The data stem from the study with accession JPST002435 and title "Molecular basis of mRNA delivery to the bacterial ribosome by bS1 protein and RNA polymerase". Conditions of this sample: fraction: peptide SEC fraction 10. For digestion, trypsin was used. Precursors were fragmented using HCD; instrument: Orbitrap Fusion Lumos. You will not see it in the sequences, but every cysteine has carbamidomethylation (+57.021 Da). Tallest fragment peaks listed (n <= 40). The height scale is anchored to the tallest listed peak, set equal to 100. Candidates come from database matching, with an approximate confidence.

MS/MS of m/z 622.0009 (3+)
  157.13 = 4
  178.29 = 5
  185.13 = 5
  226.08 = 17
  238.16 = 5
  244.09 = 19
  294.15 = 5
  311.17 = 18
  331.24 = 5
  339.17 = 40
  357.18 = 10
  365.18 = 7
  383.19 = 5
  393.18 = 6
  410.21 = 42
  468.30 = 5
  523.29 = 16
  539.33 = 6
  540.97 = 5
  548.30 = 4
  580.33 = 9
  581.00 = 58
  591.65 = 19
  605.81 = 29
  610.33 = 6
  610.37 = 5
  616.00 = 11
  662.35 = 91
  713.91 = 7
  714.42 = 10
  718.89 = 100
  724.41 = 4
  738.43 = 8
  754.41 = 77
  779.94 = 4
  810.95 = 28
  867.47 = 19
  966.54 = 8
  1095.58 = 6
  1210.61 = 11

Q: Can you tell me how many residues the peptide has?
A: It has 17 residues.

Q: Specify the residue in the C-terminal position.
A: Lysine, written K.

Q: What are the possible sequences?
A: ENLALLDEVEQAAHALK, probability 99%

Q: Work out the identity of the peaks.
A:
int. LA-CO	157.13
int. LA	185.13
b2-H2O	226.08
b2	244.09
y3	331.24
b3-H2O	339.17
b3	357.18
b4-H2O	410.21
y4	468.30
b5-H2O	523.29
y5	539.33
y15^3+	540.97
y10^2+	548.30
y11^2+	605.81
y6	610.37
p-H2O^3+	616.00
y12^2+	662.35
y13^2+	718.89
y7	738.43
y14^2+	754.41
y15^2+	810.95
y8	867.47
y9	966.54
y10	1095.58
y11	1210.61